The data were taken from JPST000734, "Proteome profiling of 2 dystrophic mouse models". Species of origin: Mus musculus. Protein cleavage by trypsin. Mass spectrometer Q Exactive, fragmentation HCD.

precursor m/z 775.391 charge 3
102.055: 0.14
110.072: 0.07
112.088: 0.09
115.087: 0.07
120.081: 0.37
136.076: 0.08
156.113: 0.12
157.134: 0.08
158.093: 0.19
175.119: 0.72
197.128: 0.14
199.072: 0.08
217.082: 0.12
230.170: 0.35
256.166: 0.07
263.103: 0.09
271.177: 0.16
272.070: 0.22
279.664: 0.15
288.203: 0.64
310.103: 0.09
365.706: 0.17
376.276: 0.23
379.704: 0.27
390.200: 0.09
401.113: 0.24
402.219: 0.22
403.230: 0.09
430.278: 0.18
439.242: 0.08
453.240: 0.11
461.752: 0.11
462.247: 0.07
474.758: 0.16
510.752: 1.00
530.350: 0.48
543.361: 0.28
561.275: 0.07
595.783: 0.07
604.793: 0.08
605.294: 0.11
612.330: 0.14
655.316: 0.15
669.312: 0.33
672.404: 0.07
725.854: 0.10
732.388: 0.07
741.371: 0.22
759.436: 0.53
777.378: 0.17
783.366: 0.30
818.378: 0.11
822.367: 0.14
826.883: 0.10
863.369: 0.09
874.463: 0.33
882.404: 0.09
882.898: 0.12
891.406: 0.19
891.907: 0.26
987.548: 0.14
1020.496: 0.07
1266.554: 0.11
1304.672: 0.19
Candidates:
- [TMT6plex]-GDRAEFDTSEIDSEIAALR 99%
PTMs: a TMT 6/10/11-plex tag on the N-terminus; Elemental formula: C95[13C]4H159N26[15N]O37; Theoretical neutral mass: 2323.1495 Da; Intensity explained: 73%; Protein: Mannose-binding protein C (Mbl2, P41317); Protein positions: 94-112; Taxon: Mus musculus; Precursor neutral mass: 2323.151 Da; Residues whose order the peaks leave open: G1-D2, A4-E5
Annotation: imm. E (102.055), imm. R-NH3 (112.088), imm. F (120.081), y1-NH3 (158.093), y1 (175.119), internal-DT-H2O (199.072), internal-DT (217.082), intact tag (230.170), internal-IAA (256.166), internal-FD (263.103), y2-NH3 (271.177), b3 2+ (279.664), y2 (288.203), b5 2+ (379.704), b2 (402.219), y4 (430.278), b6 2+ (453.240), b7 2+ (510.752), y5 (543.361), b8 2+ (561.275), b9-H2O 2+ (595.783), b9 2+ (604.793), b9 2+ 13C (605.294), b4-NH3 (612.330), b10 2+ (669.312), y6 (672.404), b11 2+ (725.854), b5-NH3 (741.371), y7 (759.436), b12 2+ (783.366), b13-NH3 2+ (818.378), b13 2+ (826.883), y8 (874.463), b14-H2O 2+ (882.404), b14-NH3 2+ (882.898), b14 2+ (891.406), b14 2+ 13C (891.907), y9 (987.548), b7 (1020.496), y12 (1304.672)